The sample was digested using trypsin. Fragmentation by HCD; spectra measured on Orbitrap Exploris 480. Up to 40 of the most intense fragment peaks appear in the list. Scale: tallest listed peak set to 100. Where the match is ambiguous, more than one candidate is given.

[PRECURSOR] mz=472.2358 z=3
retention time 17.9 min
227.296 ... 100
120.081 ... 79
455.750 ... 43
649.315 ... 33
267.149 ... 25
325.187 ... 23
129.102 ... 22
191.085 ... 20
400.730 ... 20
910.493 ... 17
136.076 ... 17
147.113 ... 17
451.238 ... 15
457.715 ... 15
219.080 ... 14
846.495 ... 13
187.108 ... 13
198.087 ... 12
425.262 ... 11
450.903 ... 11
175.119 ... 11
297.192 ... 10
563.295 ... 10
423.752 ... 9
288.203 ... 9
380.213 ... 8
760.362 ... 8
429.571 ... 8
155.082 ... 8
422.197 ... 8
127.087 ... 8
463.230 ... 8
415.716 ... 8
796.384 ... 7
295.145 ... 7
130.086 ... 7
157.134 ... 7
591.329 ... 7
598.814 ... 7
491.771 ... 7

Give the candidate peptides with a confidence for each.
1) M[Oxidation]AAGSAPM[Oxidation]QLHLR, very strong, 99%

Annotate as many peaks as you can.
175.119  y1
288.203  y2
425.262  y3
910.493  y7
455.750  y7²⁺
563.295  y10²⁺
598.814  y11²⁺
219.080  b2
846.495  y7-CH4SO
423.752  y7-CH4SO²⁺
155.082  b2-CH4SO
191.085  a2
450.903  prec-CH4SO³⁺
451.238  prec-CH4SO³⁺ M+1

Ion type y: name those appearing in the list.
y1, y2, y3, y7, y10 and y11.

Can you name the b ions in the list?
b2.

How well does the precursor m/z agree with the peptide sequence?
The calculated m/z equals 472.2358; accordingly, the error equals -0.1 ppm.